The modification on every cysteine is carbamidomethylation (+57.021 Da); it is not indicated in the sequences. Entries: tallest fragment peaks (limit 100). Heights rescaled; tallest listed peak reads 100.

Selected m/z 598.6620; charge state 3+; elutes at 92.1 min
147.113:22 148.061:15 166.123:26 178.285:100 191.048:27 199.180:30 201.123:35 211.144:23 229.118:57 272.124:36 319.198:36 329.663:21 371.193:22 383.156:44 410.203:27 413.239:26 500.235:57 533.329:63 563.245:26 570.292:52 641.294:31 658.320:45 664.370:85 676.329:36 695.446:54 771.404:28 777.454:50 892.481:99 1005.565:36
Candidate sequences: {"QAIDFTLLDLMTLTAK": "99%"}
PTMs: none; Calculated mass: 1792.9645 Da; Precursor mass error: -0.2 ppm; Explained intensity: 51%; Backbone bonds with an ion: 8 of 15; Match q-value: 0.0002; Protein: PEP-dependent dihydroxyacetone kinase, phosphoryl donor subunit DhaM (dhaM, P37349); Location: 287-302; Protein's organism: Escherichia coli; Precursor neutral mass: 1792.964 Da
Peak assignments:
* 147.113 = y1
* 201.123 = y2-17
* 229.118 = internal ID
* 319.198 = y3
* 410.203 = b4-18
* 533.329 = y5
* 658.320 = b6-18
* 664.370 = y6
* 676.329 = b6
* 771.404 = b7-18
* 777.454 = y7
* 892.481 = y8
* 1005.565 = y9

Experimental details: organism=Escherichia coli. The proteins underwent trypsin digestion. The spectra were recorded on Orbitrap Fusion Lumos.